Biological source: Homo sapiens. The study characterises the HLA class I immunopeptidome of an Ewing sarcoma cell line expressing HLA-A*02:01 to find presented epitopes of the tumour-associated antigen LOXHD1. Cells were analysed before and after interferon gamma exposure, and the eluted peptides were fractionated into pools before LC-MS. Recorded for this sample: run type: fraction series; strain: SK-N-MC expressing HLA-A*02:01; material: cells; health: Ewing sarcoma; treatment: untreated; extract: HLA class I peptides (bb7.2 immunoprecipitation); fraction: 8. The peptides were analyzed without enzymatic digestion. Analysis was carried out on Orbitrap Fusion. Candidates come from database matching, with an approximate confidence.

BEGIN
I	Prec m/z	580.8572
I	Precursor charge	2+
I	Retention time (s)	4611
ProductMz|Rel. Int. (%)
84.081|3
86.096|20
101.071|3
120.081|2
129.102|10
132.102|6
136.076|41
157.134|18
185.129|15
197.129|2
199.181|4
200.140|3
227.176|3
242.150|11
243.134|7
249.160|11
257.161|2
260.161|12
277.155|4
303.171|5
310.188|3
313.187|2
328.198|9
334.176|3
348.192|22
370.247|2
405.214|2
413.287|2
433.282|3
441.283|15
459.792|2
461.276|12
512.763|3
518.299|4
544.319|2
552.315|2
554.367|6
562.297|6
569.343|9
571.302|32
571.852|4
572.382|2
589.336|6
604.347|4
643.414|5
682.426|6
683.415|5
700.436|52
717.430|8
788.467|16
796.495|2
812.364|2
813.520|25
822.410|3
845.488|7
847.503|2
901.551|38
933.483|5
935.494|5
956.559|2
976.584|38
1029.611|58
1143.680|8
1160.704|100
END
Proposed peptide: ALYLGAKAIQL
How sure: 99%
Other contenders: none
Mods: none; Formula: C55H93N13O14; Mass error: +2.9 ppm; Matched intensity: 81%; Backbone bonds with an ion: 9 of 10; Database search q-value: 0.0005; Species: Homo sapiens; Observed mass: 1159.700 Da; Order not shown by the fragments: A1-L2
What each peak is: 132.10 = y1+, 260.16 = y2+, 572.38 = y5+, 643.41 = y6+, 700.44 = y7+, 813.52 = y8+, 976.58 = y9+, 185.13 = b2+, 348.19 = b3+, 461.28 = b4+, 518.30 = b5+, 589.34 = b6+, 717.43 = b7+, 788.47 = b8+, 901.55 = b9+, 1029.61 = b10+, 242.15 = y2-H2O+, 243.13 = y2-NH3+, 683.42 = y7-NH3+, 796.50 = y8-NH3+, 157.13 = a2+, 433.28 = a4+, 571.85 = precursor-H2O++, 1160.70 = precursor+, 200.14 = int. AK, 249.16 = int. LY-CO, 257.16 = int. GAK, 277.16 = int. LY, 313.19 = int. AIQ, 328.20 = int. GAKA, 334.18 = int. YLG, 370.25 = int. LGAK, 405.21 = int. YLGA, 441.28 = int. KAIQ, 84.08 = imm K-NH3, 86.10 = imm L/I, 101.07 = imm Q, 136.08 = imm Y